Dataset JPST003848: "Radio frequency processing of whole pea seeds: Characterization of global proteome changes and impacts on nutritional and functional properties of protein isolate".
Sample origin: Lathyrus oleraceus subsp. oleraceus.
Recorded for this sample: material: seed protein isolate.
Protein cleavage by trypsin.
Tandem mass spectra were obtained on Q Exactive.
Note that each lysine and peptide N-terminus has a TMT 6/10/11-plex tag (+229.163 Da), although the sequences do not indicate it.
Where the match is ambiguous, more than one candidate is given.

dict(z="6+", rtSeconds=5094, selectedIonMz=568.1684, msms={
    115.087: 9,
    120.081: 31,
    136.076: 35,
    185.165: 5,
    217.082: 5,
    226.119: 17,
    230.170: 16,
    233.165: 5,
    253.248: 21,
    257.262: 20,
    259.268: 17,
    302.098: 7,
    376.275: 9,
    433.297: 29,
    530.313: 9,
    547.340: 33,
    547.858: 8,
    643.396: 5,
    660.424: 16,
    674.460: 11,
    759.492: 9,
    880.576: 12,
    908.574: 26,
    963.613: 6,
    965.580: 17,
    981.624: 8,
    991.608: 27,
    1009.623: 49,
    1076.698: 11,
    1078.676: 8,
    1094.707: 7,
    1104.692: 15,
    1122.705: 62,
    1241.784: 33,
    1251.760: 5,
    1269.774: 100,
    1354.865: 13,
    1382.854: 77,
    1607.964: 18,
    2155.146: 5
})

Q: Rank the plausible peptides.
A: SKPHTLFLPQYTDADFILVVLNGK
Match confidence: very high

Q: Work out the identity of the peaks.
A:
- 376.275: y1
- 433.297: y2
- 547.340: y3
- 660.424: y4
- 759.492: y5
- 674.460: b2
- 908.574: b4
- 1009.623: b5
- 1122.705: b6
- 1269.774: b7
- 1382.854: b8
- 1607.964: b10
- 530.313: y3-17
- 643.396: y4-17
- 991.608: b5-18
- 1104.692: b6-18
- 1251.760: b7-18
- 2155.146: b15-18
- 880.576: a4
- 981.624: a5
- 1094.707: a6
- 1241.784: a7
- 1354.865: a8
- 217.082: int TD
- 226.119: int PQ
- 302.098: int DAD
- 120.081: immonium F
- 136.076: immonium Y
- 230.170: whole tag

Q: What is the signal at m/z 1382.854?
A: The peak at m/z 1382.854 belongs to b8, i.e. the first 8 residues (SKPHTLFL), charge 1+.

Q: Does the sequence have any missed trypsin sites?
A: There are none.

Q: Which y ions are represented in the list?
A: y1, y2, y3, y4 and y5.